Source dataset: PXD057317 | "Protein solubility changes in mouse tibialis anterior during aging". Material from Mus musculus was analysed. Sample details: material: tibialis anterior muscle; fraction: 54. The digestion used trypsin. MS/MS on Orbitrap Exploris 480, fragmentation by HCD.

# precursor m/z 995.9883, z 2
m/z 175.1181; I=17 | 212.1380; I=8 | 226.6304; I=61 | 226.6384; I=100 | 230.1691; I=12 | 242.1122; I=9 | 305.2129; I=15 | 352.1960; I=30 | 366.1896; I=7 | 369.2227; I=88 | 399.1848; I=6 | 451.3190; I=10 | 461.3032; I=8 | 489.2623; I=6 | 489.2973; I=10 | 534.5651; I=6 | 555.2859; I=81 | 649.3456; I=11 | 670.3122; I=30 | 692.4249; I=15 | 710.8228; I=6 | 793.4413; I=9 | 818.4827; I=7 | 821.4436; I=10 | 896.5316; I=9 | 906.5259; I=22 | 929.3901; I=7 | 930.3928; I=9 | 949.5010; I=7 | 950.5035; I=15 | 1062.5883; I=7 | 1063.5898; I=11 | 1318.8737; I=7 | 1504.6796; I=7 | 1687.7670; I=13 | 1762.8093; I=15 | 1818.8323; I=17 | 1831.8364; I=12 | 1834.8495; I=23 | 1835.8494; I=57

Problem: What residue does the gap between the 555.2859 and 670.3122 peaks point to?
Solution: With a residue mass of 115.0269, aspartate (D) matches the gap of 115.0263.

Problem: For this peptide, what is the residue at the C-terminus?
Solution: Arginine, i.e. R.

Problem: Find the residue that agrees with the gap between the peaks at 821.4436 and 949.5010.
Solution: Observed 128.0574, residue mass 128.0586, matched to glutamine (Q).

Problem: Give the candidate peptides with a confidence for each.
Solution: [+304.2071]-PSGFQQIGSDDGEPPR - 99%

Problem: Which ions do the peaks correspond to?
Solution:
| m/z | ion |
|---|---|
| 369.2227 | y3 |
| 555.2859 | y5 |
| 352.1960 | y3-17 |
| 670.3122 | y6 |
| 175.1181 | y1 |
| 305.2129 | whole tag |
| 821.4436 | b5 |
| 489.2973 | b2 |
| 793.4413 | a5 |
| 461.3032 | a2 |
| 929.3901 | y9 |
| 1062.5883 | b7 |
| 949.5010 | b6 |

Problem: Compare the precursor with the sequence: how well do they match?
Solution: Against the calculated m/z of 995.9931, the error is -4.8 ppm.

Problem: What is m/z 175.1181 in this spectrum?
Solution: The peak at m/z 175.1181 is assigned to y1, which represents the last residue (R), charge 1+.